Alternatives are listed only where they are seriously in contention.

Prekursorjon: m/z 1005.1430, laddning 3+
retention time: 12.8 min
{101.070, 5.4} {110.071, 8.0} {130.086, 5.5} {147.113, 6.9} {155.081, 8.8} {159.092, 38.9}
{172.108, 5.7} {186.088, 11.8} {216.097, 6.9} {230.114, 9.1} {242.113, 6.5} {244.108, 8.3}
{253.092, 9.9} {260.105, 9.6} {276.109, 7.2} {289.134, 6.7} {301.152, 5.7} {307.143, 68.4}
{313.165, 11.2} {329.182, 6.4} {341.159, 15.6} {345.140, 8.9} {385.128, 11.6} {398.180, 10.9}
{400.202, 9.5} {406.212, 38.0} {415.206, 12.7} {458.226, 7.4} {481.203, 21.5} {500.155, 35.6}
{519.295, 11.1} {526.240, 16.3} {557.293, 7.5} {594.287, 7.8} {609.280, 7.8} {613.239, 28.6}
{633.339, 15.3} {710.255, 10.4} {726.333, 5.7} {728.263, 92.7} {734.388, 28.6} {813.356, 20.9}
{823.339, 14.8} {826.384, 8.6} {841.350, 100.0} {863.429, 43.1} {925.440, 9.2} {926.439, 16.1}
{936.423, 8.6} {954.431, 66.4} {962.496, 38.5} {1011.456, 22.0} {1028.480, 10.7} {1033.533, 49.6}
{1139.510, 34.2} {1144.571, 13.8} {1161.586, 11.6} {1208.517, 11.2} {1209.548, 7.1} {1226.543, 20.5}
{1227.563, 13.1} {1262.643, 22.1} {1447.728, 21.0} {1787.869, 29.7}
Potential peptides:
#1 SC[Carbamidomethyl]HDLDLLGQSPGWGQTQAVETNIVC[Carbamidomethyl]K (0.99)
Elemental formula: C127H201N37O44S2
Bond coverage: 21 of 26
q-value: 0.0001
Measured neutral mass: 3012.407 Da
Stretches of unproven order: S1-H3, P12-W14, G15-Q16
Peak assignments: 101.070 is Q immonium, 110.071 is H immonium, 130.086 is y1-NH3, 147.113 is y1, 155.081 is int(PG), 159.092 is W immonium, 186.088 is int(GQ), 216.097 is int(QS), 230.114 is int(QT), 242.113 is int(SPG), 244.108 is int(GW), 253.092 is int(HD), 260.105 is int(VC[Carbamidomethyl]), 289.134 is y2-H2O, 301.152 is int(TQA), 307.143 is y2, 329.182 is int(TNI), 341.159 is int(PGW), 345.140 is int(ETN), 385.128 is b3, 398.180 is int(PGWG), 406.212 is y3, 458.226 is int(ETNI), 481.203 is int(HDLD), 500.155 is b4, 519.295 is y4, 526.240 is int(PGWGQ), 613.239 is b5, 633.339 is y5, 710.255 is b6-H2O, 728.263 is b6, 734.388 is y6, 813.356 is a7, 823.339 is b7-H2O, 841.350 is b7, 863.429 is y7, 926.439 is a8, 936.423 is b8-H2O, 954.431 is b8, 962.496 is y8, 1011.456 is b9, 1033.533 is y9, 1139.510 is b10, 1144.571 is y10-NH3, 1161.586 is y10, 1226.543 is b11, 1262.643 is y11, 1447.728 is y13, 1787.869 is y16

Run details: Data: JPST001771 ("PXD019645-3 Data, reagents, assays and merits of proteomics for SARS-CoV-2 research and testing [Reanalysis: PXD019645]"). Recorded for this sample: material: cells. Digestion protease: trypsin. Data were collected on Orbitrap Fusion Lumos.